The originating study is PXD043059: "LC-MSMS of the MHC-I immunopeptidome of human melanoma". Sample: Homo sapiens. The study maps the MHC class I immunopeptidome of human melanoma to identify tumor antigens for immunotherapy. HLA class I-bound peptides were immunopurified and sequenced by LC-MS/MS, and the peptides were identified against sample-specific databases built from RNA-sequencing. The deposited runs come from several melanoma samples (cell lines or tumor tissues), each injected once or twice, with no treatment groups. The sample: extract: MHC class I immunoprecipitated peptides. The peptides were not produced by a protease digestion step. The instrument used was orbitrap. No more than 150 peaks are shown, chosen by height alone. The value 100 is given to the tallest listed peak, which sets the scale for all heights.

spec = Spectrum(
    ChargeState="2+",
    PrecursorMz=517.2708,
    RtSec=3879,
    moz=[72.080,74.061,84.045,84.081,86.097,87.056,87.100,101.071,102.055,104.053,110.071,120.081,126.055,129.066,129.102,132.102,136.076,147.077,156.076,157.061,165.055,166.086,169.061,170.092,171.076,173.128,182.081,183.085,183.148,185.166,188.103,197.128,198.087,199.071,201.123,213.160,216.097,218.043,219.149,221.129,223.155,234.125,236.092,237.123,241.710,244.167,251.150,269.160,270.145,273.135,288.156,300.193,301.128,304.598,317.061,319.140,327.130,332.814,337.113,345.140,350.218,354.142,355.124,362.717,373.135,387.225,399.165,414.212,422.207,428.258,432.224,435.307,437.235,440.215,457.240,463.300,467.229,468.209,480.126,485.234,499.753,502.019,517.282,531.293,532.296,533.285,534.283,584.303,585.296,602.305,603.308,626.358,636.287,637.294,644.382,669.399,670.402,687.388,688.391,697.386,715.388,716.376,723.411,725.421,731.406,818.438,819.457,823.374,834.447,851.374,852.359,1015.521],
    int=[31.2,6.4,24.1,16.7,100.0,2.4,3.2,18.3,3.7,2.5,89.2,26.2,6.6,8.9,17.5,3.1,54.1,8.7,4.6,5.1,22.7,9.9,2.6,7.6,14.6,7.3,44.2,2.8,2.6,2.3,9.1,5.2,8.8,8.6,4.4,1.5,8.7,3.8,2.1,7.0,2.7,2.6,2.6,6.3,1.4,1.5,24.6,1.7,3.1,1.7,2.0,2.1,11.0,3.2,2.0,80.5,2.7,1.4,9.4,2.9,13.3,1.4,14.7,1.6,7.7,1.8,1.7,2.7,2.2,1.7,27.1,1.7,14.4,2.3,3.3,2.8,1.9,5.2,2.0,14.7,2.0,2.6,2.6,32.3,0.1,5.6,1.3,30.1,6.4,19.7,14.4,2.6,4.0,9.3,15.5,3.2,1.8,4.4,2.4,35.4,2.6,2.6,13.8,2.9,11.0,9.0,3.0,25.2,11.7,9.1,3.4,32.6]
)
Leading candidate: QSSSLVLHY (0.99)
Calculated mass: 1032.5240 Da
Cleavages seen: 7 of 8
Observed mass: 1032.527 Da
Order not shown by the fragments: Q1-S2
Assignments:
72.080: imm V
84.045: imm Q-NH3
86.097: imm L/I
87.100: imm L/I iso1
101.071: a1
110.071: imm H
136.076: imm Y
173.128: internal-SL-CO
182.081: y1
183.085: y1 iso1
185.166: internal-LV-CO
188.103: a2
198.087: b2-H2O
199.071: b2-NH3
201.123: internal-SL
213.160: internal-LV
216.097: b2
223.155: internal-LH-CO
251.150: internal-LH
270.145: internal-SSL-H2O
288.156: internal-SSL
300.193: internal-SLV
301.128: y2-H2O
319.140: y2
350.218: internal-VLH
373.135: b4-NH3
387.225: internal-SSLV
414.212: y3-H2O
432.224: y3
463.300: internal-LVLH
485.234: b5-H2O
531.293: y4
532.296: y4 iso1
584.303: b6-H2O
644.382: y5
697.386: b7-H2O
715.388: b7
731.406: y6
818.438: y7
834.447: b8-H2O